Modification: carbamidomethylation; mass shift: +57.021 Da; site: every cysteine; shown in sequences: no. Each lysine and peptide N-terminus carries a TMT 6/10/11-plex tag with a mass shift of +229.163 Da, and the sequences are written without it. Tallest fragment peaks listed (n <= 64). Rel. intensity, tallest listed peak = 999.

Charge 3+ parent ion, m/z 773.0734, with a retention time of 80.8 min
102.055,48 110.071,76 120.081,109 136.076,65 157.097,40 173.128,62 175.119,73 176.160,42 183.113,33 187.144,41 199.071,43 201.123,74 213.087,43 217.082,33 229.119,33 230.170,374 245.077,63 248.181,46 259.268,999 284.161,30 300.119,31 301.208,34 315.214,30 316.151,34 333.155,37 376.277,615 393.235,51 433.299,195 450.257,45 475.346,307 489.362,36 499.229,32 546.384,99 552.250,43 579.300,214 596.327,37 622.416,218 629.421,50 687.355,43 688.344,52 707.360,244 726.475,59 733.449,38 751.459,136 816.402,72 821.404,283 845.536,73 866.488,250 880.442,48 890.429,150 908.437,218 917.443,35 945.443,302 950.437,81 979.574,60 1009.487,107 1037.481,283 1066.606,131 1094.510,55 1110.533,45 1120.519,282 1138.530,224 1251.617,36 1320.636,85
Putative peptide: YGEQNSETISLDEFVK (confidence 99%)
Elemental formula: C97[13C]8H163N21[15N]2O35
Matched intensity: 64%
Backbone bonds with an ion: 15 of 15
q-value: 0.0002
Species: Bacillus subtilis
Observed mass: 2316.198 Da
Peak labels: Imm-E 102.055 | Imm-F 120.081 | Imm-Y 136.076 | IS-CO internal 173.128 | IS-H2O internal 183.113 | SE-H2O internal 199.071 | IS internal 201.123 | SE internal 217.082 | LD internal 229.119 | intact tag 230.170 | DE internal 245.077 | SLD internal 316.151 | y1 376.277 | b1 393.235 | b2 450.257 | y2 475.346 | b3 579.300 | y3 622.416 | b4 707.360 | y4-H2O 733.449 | y4 751.459 | b5 821.404 | y5 866.488 | a6 880.442 | b6-H2O 890.429 | b6 908.437 | y6 979.574 | a7 1009.487 | b7 1037.481 | y7 1066.606 | a8 1110.533 | b8-H2O 1120.519 | b8 1138.530 | b9 1251.617 | b10-H2O 1320.636

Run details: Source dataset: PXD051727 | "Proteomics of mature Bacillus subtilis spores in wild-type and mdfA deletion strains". The sample was taken from Bacillus subtilis PY79. Cleaved with trypsin. Instrument for these spectra: Orbitrap Fusion.